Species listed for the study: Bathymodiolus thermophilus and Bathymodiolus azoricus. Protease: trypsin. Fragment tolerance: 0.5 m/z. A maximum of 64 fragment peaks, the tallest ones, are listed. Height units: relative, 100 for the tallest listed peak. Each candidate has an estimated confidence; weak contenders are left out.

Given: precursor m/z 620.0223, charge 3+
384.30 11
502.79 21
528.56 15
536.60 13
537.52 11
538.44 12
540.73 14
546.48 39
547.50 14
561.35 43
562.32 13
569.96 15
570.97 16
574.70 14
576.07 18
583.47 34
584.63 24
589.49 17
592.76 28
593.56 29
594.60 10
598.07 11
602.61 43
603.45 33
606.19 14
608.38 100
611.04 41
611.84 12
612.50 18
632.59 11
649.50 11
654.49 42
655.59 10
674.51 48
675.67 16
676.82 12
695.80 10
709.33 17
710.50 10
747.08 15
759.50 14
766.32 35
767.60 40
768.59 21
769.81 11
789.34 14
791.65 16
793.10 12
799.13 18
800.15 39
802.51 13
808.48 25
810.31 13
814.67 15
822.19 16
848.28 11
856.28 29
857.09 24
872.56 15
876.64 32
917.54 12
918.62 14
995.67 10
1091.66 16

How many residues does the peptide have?
17 residues long.

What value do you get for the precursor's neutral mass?
1857.045 Da, from (m/z − 1.00728) × 3.

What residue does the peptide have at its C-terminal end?
K = lysine.

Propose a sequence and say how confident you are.
VKLEIAISSDQIDSVIK
Estimated confidence: very strong, 99%

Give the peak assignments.
b7²⁺ 384.30, y9²⁺ 502.79, y10²⁺ 546.48, y5 561.35, y5+i 562.32, b5 583.47, y11²⁺ 602.61, b12²⁺ 649.50, b6 654.49, b6+i 655.59, y6 674.51, y6+i 675.67, y14²⁺ 759.50, b7 767.60, b7+i 768.59, b15²⁺ 800.15, y7 802.51, y8 917.54, y10 1091.66

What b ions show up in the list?
b5, b6, b7, b12 and b15.

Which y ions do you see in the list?
y5, y6, y7, y8, y9, y10, y11 and y14.

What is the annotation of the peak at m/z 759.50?
Peak at m/z 759.50, assigned y14²⁺: the last 14 residues (EIAISSDQIDSVIK), charge 2+.

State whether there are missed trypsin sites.
Cleavage was missed after K2, for a total of 1.